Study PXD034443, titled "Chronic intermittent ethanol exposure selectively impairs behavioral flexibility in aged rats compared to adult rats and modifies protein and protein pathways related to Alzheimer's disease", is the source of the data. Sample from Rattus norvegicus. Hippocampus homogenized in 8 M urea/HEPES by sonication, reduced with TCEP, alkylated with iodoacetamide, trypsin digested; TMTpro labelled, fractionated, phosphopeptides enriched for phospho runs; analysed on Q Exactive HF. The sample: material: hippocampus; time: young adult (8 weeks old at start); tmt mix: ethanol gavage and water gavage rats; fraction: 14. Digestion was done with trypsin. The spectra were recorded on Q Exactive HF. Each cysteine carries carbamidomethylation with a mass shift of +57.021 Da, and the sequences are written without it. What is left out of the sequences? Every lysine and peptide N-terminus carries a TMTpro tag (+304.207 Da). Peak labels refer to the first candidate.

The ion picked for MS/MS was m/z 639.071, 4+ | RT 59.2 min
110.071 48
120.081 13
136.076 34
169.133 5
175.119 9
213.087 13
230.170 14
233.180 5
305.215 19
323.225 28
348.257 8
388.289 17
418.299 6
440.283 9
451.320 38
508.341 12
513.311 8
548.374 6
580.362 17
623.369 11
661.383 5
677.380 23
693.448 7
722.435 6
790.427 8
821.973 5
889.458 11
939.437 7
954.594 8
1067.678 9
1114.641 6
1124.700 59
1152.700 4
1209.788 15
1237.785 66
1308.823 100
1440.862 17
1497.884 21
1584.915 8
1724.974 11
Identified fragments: 451.320 = y1 +K | 418.299 = b1 +I | 661.383 = b3 +NE | 790.427 = b4 +E | 136.076 = imm Y | 305.215 = cleaved tag
Top candidate: INEELESQYQQSM[+15.9949]DSK
Conf.: probable, 90%
Other possibilities: nothing close
Mods: oxidation on M13 | Theoretical neutral mass: 2552.2561 Da | Matched intensity: 15% | Backbone bonds with an ion: 4 of 15 | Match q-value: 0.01 | Measured neutral mass: 2552.255 Da